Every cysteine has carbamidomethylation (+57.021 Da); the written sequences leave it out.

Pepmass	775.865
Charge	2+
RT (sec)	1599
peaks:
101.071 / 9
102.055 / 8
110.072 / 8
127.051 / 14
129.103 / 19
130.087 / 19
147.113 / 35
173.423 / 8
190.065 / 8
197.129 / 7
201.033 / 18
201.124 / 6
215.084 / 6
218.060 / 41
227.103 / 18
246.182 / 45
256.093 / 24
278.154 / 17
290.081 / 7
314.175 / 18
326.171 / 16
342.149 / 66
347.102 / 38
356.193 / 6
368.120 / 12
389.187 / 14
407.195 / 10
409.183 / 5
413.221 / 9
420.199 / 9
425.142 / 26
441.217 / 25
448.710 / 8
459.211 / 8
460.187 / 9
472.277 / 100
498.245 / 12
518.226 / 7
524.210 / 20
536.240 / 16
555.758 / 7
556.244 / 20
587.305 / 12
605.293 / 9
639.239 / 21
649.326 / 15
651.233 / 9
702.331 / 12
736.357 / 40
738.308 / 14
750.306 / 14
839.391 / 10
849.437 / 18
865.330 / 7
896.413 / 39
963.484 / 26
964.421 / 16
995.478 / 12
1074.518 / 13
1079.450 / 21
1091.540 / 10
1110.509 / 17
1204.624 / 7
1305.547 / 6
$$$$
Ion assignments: y1+ +K at 147.11, y2+ +M at 278.15, y3+ +E at 407.20, y4+ +E at 536.24, y5+ +L at 649.33, y6+ +S at 736.36, y7+ +L at 849.44, y8+ +N at 963.48, y9+ +Q at 1091.54, y10+ +L at 1204.62, b2+ +GC at 218.06, b3+ +E at 347.10, b4+ +L at 460.19, y1-H2O+ at 129.10, y1-NH3+ at 130.09, y3-H2O+ at 389.19, y4-H2O+ at 518.23, y9-NH3+ at 1074.52, a2+ at 190.07, int(LQN) at 356.19, int(SLEE) at 459.21, immonium Q at 101.07, immonium E at 102.06
First choice: GCELQNLSLEEMK
Estimated probability: 99%
Theoretical neutral mass: 1549.7116 Da | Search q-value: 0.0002 | Observed mass: 1549.715 Da | Order not fixed by the main ion series: G1-C2

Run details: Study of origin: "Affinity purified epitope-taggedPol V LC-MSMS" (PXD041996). The sample derives from Arabidopsis thaliana. Recorded for this sample: strain: T87 cell line; material: cultured cells; genotype: stably expressing 3xFLAG-10xHis-NRPE1 and GFP; extract: anti-FLAG affinity purified Pol V complex; medium: JPL3 medium. Cleaved with trypsin. Measured on Q Exactive (HCD).